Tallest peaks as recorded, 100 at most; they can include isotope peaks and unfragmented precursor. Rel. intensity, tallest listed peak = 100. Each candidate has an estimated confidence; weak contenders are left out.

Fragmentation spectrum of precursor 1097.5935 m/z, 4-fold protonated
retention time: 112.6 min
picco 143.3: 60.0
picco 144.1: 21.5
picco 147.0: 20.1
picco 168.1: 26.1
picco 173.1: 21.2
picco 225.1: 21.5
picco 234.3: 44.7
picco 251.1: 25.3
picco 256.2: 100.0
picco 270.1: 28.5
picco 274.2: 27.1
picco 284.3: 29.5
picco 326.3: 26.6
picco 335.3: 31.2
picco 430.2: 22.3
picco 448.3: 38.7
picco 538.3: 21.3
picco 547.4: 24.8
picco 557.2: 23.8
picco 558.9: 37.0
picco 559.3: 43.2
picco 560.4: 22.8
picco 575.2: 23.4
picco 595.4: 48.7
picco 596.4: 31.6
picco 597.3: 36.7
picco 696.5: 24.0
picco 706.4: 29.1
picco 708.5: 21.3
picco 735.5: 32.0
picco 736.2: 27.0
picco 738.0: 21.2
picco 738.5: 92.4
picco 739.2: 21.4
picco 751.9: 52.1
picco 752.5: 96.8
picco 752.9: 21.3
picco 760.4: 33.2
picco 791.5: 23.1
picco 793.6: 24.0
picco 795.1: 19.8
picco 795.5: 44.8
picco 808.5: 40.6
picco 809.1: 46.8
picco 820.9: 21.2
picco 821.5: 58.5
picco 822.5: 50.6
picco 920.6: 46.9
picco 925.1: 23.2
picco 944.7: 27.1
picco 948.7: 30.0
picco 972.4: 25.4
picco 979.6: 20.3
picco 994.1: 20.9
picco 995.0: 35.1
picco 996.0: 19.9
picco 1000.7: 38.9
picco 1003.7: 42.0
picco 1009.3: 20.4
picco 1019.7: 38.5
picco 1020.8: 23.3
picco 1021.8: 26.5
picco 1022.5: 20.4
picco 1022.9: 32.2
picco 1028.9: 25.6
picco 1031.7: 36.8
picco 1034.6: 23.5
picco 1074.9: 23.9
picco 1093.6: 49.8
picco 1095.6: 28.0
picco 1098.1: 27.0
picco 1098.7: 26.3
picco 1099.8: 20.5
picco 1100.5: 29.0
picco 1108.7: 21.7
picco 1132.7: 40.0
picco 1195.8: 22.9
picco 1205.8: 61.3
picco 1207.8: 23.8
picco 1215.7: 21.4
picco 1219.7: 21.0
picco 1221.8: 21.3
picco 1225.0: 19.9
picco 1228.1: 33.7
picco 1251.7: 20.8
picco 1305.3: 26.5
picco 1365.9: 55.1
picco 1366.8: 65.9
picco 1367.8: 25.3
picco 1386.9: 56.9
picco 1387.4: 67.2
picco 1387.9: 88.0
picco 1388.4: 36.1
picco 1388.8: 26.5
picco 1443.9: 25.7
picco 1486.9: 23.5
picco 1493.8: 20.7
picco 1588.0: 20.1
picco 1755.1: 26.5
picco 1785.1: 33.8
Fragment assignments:
147.0  y1
234.3  y2
274.2  y5^2
335.3  y3
448.3  y4
547.4  y5
595.4  b5
708.5  b6
735.5  y7
751.9  b13^2
793.6  a7
808.5  b14^2
821.5  b7
920.6  b8
925.1  y26^3
948.7  y9
1003.7  b9-18
1019.7  y10
1020.8  y10 M+1
1095.6  b19^2
1132.7  y11
1205.8  b11
1365.9  b12
1386.9  y26^2
1387.9  y38^3
1588.0  a14
Candidate peptides:
  LLSH(+57.02)SLLVTLAC(+57.02)HLPNDFTPAVHASLDKFLANVSTVLTSK: very low, 35%
  (+57.02)-LLSHSLLVTLAC(+57.02)HLPNDFTPAVHASLDKFLANVSTVLTSK: very low, 20%
Observed mass: 4386.345 Da

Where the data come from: Digest: trypsin. Spectra were acquired by HCD fragmentation. Expect fragment mass errors of up to 0.5 m/z.